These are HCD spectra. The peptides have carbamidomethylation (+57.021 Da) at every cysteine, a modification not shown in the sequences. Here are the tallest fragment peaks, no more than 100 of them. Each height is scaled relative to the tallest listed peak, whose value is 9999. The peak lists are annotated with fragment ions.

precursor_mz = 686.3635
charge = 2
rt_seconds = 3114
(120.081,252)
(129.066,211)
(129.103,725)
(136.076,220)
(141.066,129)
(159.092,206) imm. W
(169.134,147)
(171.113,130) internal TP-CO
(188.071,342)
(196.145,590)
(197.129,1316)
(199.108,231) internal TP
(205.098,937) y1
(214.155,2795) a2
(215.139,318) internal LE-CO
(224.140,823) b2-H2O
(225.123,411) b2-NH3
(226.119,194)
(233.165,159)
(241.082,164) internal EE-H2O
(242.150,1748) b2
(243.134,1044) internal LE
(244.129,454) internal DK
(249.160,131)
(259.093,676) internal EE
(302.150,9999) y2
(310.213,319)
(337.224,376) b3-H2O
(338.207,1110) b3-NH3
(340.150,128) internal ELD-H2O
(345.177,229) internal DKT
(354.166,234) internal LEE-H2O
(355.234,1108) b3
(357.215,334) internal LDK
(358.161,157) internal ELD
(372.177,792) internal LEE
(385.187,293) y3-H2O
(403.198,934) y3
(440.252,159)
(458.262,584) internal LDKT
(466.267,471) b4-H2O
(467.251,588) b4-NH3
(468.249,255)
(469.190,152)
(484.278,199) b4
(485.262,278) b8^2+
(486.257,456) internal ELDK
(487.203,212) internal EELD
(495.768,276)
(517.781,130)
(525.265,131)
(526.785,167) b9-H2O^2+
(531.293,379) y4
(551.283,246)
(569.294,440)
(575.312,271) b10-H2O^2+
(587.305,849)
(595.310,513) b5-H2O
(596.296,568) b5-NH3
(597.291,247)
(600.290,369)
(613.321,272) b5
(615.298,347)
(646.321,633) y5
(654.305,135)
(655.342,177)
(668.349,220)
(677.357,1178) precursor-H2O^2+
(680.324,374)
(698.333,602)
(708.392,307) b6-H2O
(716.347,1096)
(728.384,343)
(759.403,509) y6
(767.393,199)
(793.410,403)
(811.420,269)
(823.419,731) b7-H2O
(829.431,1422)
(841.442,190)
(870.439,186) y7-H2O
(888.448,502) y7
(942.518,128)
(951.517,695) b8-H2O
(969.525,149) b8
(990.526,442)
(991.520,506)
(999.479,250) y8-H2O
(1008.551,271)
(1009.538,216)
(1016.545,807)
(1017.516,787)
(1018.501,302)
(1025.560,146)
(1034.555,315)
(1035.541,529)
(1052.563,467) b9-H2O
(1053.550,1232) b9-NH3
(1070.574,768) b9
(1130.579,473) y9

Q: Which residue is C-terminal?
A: Residue: tryptophan (W).

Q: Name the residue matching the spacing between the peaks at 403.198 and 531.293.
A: Delta = 128.095; match: lysine (K) (residue mass 128.095).

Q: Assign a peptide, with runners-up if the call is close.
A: QLLEELDKTPW, probability 99%

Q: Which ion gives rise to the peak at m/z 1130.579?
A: The peak at m/z 1130.579 is y9: the last 9 residues (LEELDKTPW), charge 1+.